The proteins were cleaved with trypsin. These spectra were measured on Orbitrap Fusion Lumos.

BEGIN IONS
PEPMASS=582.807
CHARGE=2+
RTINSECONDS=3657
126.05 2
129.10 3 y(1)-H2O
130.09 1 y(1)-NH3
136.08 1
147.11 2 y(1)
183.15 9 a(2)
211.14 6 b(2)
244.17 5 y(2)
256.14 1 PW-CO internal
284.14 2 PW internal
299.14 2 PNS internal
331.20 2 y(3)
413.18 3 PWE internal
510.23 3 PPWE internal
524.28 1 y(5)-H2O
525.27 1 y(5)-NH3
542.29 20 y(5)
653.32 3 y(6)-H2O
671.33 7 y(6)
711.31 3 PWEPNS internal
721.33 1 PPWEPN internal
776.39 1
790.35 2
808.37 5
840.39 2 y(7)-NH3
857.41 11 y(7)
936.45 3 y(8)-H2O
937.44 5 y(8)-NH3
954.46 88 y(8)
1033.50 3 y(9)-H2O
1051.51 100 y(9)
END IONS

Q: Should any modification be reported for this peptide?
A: Modifications to report: none.

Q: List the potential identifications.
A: IPPWEPNSPK
ID confidence: high, 99%